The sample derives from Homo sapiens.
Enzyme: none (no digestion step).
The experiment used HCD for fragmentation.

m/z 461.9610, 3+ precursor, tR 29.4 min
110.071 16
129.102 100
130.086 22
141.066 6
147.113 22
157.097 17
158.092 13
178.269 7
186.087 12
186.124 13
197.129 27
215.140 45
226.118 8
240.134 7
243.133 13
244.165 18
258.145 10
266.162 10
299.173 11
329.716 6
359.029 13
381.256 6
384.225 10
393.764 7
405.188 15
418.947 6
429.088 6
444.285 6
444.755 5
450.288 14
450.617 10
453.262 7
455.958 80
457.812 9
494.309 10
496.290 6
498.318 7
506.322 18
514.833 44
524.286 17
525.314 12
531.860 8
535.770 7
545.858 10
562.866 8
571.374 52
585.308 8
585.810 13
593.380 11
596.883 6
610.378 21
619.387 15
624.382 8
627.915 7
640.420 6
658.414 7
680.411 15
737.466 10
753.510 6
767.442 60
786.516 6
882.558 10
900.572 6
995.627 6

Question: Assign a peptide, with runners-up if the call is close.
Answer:
1. ELINKKRIIEK (confidence 0.99)

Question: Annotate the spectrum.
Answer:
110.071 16 ?
129.102 100 y1-H2O
130.086 22 y1-NH3
141.066 6 ?
147.113 22 y1
157.097 17 ?
158.092 13 ?
178.269 7 ?
186.087 12 ?
186.124 13 ?
197.129 27 ?
215.140 45 a2
226.118 8 ?
240.134 7 ?
243.133 13 b2
244.165 18 ?
258.145 10 y2-H2O
266.162 10 ?
299.173 11 ?
329.716 6 y5^2
359.029 13 ?
381.256 6 ?
384.225 10 ?
393.764 7 y6^2
405.188 15 ?
418.947 6 y10^3
429.088 6 ?
444.285 6 ?
444.755 5 ?
450.288 14 ?
450.617 10 ?
453.262 7 ?
455.958 80 parent-H2O^3
457.812 9 y7^2
494.309 10 ?
496.290 6 ?
498.318 7 b8^2
506.322 18 y8-NH3^2
514.833 44 y8^2
524.286 17 ?
525.314 12 ?
531.860 8 ?
535.770 7 ?
545.858 10 b9-H2O^2
562.866 8 y9-NH3^2
571.374 52 y9^2
585.308 8 ?
585.810 13 ?
593.380 11 ?
596.883 6 ?
610.378 21 b10-H2O^2
619.387 15 b10^2
624.382 8 ?
627.915 7 y10^2
640.420 6 y5-H2O
658.414 7 y5
680.411 15 ?
737.466 10 ?
753.510 6 ?
767.442 60 ?
786.516 6 y6
882.558 10 b7
900.572 6 ?
995.627 6 b8